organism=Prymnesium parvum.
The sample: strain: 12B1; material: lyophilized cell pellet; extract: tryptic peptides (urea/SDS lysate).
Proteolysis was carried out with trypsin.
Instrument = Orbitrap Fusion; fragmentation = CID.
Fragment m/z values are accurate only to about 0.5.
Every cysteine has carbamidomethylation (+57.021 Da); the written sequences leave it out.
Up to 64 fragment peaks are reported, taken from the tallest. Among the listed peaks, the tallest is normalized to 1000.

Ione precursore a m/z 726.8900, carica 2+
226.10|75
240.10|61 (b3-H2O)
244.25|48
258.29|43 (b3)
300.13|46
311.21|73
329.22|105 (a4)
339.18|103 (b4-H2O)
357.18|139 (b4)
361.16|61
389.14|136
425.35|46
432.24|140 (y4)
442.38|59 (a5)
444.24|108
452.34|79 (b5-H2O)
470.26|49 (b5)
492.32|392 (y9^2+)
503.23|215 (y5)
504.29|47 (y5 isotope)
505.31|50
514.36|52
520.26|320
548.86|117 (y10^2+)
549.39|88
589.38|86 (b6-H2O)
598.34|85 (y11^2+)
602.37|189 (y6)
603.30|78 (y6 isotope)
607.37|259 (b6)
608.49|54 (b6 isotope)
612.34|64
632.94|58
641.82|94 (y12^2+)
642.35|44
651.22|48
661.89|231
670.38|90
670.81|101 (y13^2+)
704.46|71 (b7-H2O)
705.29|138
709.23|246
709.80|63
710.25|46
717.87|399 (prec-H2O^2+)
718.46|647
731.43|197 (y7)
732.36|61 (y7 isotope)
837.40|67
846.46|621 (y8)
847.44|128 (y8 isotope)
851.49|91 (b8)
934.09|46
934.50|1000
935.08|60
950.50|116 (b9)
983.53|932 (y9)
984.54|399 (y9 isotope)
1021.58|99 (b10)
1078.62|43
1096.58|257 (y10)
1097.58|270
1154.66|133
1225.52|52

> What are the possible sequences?
IGSVLHDEVAGSLR (prob. 0.99)